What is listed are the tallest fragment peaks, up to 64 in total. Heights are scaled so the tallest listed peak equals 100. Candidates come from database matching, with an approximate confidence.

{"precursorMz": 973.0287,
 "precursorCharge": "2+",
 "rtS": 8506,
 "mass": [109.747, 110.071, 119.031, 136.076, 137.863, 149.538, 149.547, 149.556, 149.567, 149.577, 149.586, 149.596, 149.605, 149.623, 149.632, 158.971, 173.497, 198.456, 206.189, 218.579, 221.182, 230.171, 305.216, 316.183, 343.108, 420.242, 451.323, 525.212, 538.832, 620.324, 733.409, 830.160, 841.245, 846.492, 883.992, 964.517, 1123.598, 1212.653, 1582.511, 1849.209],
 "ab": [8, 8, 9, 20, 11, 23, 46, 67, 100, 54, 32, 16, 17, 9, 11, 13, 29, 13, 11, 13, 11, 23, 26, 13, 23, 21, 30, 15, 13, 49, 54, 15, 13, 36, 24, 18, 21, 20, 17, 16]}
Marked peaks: y1 (451.323); y8 (1212.653); b1 (420.242); b3 (620.324); b4 (733.409); b5 (846.492); b7 (1123.598); parent-17^2 (964.517); immonium Y (136.076); tag ion (305.216)
First choice: [TMTpro]-DAQ[Deamidated]ILYNAGENK[TMTpro], very high, 98%
Theoretical neutral mass: 1944.0450 Da; Mass error: -1.1 ppm; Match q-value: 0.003; Species: Mus musculus; Neutral mass: 1944.043 Da

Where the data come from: Species of origin: Mus musculus. The peptides come from proteins digested with trypsin. Mass spectrometer Orbitrap Fusion, fragmentation HCD.